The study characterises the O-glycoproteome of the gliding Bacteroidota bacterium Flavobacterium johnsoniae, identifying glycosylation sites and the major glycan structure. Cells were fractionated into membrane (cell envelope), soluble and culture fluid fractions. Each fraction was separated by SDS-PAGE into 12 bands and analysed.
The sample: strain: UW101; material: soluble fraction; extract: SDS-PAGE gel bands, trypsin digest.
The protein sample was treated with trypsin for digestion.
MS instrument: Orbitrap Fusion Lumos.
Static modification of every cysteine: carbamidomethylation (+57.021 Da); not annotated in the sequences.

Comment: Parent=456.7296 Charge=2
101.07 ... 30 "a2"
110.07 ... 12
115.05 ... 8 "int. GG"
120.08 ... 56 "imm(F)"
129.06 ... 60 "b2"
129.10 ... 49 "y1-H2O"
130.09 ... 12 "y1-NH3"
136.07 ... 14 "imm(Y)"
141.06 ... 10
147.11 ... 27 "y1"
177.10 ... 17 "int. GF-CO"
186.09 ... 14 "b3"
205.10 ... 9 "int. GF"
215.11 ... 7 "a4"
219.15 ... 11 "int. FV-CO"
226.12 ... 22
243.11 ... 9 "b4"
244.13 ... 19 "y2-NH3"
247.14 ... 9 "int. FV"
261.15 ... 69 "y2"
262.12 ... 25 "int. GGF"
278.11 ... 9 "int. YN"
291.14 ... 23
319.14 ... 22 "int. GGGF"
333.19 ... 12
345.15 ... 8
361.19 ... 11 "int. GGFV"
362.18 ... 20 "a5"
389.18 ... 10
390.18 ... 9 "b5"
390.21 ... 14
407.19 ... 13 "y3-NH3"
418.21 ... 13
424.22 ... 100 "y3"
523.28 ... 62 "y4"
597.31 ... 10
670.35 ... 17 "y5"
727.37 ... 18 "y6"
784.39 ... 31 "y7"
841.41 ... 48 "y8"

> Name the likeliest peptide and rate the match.
#1 AGGGFVYNK - 0.99